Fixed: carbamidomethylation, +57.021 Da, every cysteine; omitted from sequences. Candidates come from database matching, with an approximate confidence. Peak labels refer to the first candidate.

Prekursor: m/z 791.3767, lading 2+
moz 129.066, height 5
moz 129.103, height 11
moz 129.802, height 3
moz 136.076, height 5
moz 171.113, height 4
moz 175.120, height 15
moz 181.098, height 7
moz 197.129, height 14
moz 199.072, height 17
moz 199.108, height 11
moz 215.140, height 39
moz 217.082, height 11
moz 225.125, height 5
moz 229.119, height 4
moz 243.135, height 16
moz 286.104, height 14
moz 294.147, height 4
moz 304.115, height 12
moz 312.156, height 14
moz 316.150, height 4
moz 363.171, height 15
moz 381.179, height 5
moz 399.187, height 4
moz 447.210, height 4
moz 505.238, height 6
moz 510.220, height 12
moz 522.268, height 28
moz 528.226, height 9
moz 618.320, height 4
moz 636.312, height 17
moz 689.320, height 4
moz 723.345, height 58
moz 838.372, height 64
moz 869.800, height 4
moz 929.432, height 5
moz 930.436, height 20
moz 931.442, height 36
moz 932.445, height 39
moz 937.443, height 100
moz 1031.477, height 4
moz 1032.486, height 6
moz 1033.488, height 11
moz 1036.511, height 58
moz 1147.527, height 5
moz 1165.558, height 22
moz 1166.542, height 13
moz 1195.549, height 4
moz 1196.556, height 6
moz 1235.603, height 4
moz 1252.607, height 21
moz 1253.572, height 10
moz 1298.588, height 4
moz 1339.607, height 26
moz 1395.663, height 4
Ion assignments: 175.120 y1 +R; 522.268 y4 +PYS; 636.312 y5 +N; 723.345 y6 +S; 838.372 y7 +D; 937.443 y8 +V; 1036.511 y9 +V; 1165.558 y10 +E; 1339.607 y12 +SS; 243.135 b2 +EL; 505.238 y4-NH3; 225.125 b2-H2O; 312.156 b3-H2O; 399.187 b4-H2O; 215.140 a2; 199.072 internal SE-H2O; 217.082 internal SE; 229.119 internal EV; 286.104 internal SSE-H2O; 304.115 internal SSE; 316.150 internal SEV; 136.076 Imm-Y
Proposed peptide: ELSSEVVDSNPYSR (prob. 0.99)
Mods: none
Molecular formula: C66H104N18O27
Monoisotopic mass: 1580.7318 Da
Error: +4.4 ppm
Bonds covered: 9 of 13
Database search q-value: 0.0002
Precursor neutral mass: 1580.739 Da
Residues the ladder does not order: E1-L2, P11-S13

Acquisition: Sample source (organism): Arabidopsis thaliana. Experimental condition: strain: Col-0; genotype: wild type; material: seedlings (cotyledons); treatment: none (no lincomycin); time: 6 days after sowing; extract: soluble protein fraction. Protease for the digest: trypsin. Instrument of acquisition: Q Exactive.